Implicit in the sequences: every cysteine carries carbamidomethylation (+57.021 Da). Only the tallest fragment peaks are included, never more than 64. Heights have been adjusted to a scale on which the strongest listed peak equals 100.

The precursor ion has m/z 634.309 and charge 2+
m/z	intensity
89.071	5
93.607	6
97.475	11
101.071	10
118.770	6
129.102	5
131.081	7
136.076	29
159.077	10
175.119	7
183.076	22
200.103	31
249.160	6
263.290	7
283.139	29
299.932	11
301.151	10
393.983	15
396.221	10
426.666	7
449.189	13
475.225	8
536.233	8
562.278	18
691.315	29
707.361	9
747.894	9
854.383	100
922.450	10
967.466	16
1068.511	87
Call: AQTIYELGCGR
Conf.: 99%
Modified residues: only the fixed ones; Formula: C53H86N16O18S; Monoisotopic mass: 1266.6027 Da; Explained intensity: 76%; Bond coverage: 7 of 10
Ion assignments:
89.071	5	unknown
93.607	6	unknown
97.475	11	unknown
101.071	10	imm(Q)
118.770	6	unknown
129.102	5	unknown
131.081	7	unknown
136.076	29	imm(Y)
159.077	10	unknown
175.119	7	y1
183.076	22	b2-NH3
200.103	31	b2
249.160	6	unknown
263.290	7	unknown
283.139	29	b3-H2O
299.932	11	unknown
301.151	10	b3
393.983	15	unknown
396.221	10	b4-H2O
426.666	7	unknown
449.189	13	y4
475.225	8	y8-H2O^2
536.233	8	unknown
562.278	18	y5
691.315	29	y6
707.361	9	unknown
747.894	9	unknown
854.383	100	y7
922.450	10	unknown
967.466	16	y8
1068.511	87	y9

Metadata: This one is from Paramecium tetraurelia. Protease for the digest: trypsin. Spectra from timsTOF Pro 2.